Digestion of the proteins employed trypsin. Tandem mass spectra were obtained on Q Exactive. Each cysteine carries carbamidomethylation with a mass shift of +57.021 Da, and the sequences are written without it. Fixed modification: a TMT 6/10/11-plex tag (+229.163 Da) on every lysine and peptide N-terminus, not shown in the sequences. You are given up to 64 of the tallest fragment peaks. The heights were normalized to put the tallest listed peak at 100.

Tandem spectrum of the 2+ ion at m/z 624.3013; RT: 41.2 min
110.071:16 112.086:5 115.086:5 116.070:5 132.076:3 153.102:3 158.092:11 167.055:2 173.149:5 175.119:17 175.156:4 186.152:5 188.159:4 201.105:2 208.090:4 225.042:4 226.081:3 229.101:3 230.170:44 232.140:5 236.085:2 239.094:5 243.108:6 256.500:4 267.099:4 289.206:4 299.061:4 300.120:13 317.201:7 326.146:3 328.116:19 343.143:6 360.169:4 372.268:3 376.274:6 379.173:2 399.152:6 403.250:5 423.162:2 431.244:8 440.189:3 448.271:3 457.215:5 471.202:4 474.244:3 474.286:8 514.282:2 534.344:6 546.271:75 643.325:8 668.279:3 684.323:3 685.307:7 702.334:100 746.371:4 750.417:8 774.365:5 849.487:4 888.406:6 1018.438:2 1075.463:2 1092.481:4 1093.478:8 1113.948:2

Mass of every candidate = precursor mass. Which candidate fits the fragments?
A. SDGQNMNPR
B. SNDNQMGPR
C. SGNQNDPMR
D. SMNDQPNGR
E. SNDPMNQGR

The answer is SNDPMNQGR, option E. Matches (b and y ions) = 2 for A, 5 for B, 2 for C, 3 for D and 10 for E.

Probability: 99%
Annotated peaks: 112.086 [R-NH3 immonium], 158.092 [y1-NH3], 175.119 [y1], 201.105 [internal PM-CO], 229.101 [internal PM], 230.170 [intact tag], 232.140 [y2], 243.108 [internal NQ], 289.206 [a1], 317.201 [b1], 343.143 [internal PMN], 403.250 [a2], 431.244 [b2], 457.215 [y4-NH3], 471.202 [internal PMNQ], 474.244 [y4], 546.271 [b3], 643.325 [b4], 685.307 [y6-NH3], 702.334 [y6], 746.371 [a5], 774.365 [b5], 888.406 [b6]